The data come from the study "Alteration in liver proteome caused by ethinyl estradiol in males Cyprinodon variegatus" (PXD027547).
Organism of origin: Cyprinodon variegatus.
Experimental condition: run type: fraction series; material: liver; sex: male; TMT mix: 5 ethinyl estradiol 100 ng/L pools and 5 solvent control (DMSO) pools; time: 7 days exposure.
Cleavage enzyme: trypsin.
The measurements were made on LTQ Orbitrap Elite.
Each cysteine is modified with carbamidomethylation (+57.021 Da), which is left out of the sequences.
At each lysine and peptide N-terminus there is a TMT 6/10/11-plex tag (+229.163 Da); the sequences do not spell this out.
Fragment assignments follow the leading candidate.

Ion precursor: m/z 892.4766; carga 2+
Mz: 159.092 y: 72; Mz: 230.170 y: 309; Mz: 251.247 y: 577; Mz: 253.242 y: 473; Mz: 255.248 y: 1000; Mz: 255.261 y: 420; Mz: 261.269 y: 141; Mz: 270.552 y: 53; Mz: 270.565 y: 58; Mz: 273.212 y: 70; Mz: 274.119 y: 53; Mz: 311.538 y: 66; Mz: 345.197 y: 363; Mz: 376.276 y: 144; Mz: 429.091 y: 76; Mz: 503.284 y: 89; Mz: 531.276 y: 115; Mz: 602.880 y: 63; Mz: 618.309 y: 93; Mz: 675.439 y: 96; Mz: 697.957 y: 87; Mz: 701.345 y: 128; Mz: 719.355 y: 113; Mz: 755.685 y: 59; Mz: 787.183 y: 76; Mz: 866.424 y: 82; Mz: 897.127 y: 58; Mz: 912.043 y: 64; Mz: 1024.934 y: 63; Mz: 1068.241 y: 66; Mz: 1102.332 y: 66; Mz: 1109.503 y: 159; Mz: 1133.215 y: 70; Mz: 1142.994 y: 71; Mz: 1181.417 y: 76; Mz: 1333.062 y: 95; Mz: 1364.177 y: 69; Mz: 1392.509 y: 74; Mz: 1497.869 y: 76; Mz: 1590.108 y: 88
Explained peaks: 376.276: y1 +K, 675.439: y3 +WL, 345.197: b1 +D, 531.276: b2 +W, 618.309: b3 +S, 719.355: b4 +T, 866.424: b5 +F, 1109.503: b7 +QD, 701.345: b4-H2O, 503.284: a2, 159.092: imm W, 230.170: tag ion
Sequences that fit:
#1 DWSTFQDWLK, high, 99%
Monoisotopic mass: 1782.9347 Da; Matched intensity: 30%; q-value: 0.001; Protein match: Carboxymethylenebutenolidase homolog (A0A3Q2DTG9); Location: 90-99; Observed mass: 1782.939 Da; Order not shown by the fragments: Q6-D7, W8-L9